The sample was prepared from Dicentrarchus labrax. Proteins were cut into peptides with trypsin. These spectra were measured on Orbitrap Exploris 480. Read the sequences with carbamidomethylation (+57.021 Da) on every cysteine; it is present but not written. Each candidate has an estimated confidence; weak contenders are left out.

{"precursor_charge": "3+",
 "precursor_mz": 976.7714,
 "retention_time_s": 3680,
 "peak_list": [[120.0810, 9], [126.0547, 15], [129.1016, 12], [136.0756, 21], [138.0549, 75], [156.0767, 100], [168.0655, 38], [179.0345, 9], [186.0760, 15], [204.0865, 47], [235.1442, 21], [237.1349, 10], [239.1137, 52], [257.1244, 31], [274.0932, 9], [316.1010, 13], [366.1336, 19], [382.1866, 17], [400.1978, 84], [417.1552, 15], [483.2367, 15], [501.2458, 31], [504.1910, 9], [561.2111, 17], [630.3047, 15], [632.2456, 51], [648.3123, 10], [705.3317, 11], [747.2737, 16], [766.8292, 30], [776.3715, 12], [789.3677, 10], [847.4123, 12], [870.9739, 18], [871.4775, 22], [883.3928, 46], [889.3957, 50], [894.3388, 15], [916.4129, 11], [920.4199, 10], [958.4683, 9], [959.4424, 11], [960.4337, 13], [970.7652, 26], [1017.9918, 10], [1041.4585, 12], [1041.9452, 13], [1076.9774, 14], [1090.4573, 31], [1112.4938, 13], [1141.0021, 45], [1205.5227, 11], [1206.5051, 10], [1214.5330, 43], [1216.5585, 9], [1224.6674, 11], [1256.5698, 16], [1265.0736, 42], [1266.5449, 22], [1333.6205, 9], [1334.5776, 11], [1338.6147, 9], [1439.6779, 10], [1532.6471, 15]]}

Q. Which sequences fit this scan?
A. YVHTFGAAYSAIDGNRDPVFDAGSCTH
How sure: confident
Lower-ranked matches: -

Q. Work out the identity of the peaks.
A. imm. F at 120.0810, imm. Y at 136.0756, y1 at 156.0767, a2 at 235.1442, int(VH) at 237.1349, y2-H2O at 239.1137, y2 at 257.1244, b3-H2O at 382.1866, b3 at 400.1978, y3 at 417.1552, b4-H2O at 483.2367, b4 at 501.2458, y4 at 504.1910, y5 at 561.2111, b5-H2O at 630.3047, y6 at 632.2456, b5 at 648.3123, b6 at 705.3317, y7 at 747.2737, y14 2+ at 766.8292, b7 at 776.3715, b8 at 847.4123, y25 3+ at 889.3957, y8 at 894.3388, y17 2+ at 916.4129, b18-H2O 2+ at 959.4424, prec-H2O 3+ at 970.7652, b19 2+ at 1017.9918, y19 2+ at 1041.4585, y20 2+ at 1076.9774, y10 at 1090.4573, y21 2+ at 1112.4938, y22 2+ at 1141.0021, y23-H2O 2+ at 1205.5227, y23 2+ at 1214.5330, b24 2+ at 1256.5698, y24 2+ at 1265.0736, y14 at 1532.6471